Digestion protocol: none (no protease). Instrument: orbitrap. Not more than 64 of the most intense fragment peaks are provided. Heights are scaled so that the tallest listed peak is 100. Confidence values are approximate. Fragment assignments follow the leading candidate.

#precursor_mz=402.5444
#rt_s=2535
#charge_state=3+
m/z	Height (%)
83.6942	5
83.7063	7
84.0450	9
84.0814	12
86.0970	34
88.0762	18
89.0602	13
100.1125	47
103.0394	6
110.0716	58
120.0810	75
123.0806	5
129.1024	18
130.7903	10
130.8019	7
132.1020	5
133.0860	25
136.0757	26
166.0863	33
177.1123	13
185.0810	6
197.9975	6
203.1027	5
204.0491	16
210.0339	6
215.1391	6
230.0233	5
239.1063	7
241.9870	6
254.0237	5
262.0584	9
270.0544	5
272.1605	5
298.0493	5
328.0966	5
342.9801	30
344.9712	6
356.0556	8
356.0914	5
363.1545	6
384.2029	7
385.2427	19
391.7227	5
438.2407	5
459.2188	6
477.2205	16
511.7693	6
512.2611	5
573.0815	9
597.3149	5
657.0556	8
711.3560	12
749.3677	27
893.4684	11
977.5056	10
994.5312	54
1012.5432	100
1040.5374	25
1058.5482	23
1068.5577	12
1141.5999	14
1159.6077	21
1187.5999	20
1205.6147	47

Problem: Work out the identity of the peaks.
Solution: 166.0863: y1 +F; 597.3149: y4 +RQF; 711.3560: y5 +N; 1068.5577: y8 +TQK; 893.4684: b7; 1040.5374: b8 +F; 511.7693: b8-H2O 2+; 512.2611: b8-NH3 2+; 1012.5432: a8; 1205.6147: parent; 84.0450: immonium Q-NH3; 84.0814: immonium K-NH3; 110.0716: immonium H; 120.0810: immonium F

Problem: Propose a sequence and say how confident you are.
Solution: HTQKNRQFF, 99%

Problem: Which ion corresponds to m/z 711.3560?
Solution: m/z 711.3560 represents y5, namely the last 5 residues (NRQFF), charge 1+.

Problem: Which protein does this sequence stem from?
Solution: Vacuolar fusion protein CCZ1 homolog (CCZ1, P86791), residues 85 to 93.

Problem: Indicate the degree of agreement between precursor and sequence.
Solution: The calculated m/z comes out at 402.5440, for an error of +1.0 ppm.